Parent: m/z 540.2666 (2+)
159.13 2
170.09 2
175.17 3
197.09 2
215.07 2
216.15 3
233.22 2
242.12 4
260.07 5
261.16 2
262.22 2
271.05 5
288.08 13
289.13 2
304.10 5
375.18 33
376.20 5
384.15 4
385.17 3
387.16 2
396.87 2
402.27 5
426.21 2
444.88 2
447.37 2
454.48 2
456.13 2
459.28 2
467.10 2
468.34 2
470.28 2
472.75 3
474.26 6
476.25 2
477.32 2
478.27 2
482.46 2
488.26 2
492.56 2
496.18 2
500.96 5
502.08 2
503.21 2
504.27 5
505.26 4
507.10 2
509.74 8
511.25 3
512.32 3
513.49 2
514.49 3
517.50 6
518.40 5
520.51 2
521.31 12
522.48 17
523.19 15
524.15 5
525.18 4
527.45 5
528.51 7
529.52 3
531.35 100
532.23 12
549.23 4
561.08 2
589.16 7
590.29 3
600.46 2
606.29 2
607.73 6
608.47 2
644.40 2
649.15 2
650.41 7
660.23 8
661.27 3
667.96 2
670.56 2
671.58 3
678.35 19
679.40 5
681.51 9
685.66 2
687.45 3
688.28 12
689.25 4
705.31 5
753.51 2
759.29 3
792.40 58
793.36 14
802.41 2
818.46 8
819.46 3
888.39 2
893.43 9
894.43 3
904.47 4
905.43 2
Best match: WTNFGVAER (prob. 99%)
Molecular formula: C49H70N14O14
Bond coverage: 8 of 8
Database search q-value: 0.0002
Residues whose order the peaks leave open: none
Peak labels: y1 at 175.17, a2 at 260.07, b2 at 288.08, y2 at 304.10, y3 at 375.18, y3 isotope at 376.20, b3-H2O at 384.15, b3 at 402.27, y4 at 474.26, a4 at 521.31, b4 at 549.23, b5 at 606.29, y6 at 678.35, y6 isotope at 679.40, b6-NH3 at 688.28, b6-NH3 isotope at 689.25, b6 at 705.31, b7-NH3 at 759.29, y7 at 792.40, y7 isotope at 793.36, y8 at 893.43, y8 isotope at 894.43

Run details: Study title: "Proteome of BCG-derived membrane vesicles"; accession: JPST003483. The analysed material came from Mycobacterium tuberculosis variant bovis BCG. Experimental condition: strain: BCG; material: membrane vesicles; extract: SDS-PAGE in-gel tryptic digest. Peptides were produced with trypsin as the protease. The instrument in this experiment was LTQ Orbitrap Velos Pro. Expect fragment mass errors of up to 0.5 m/z.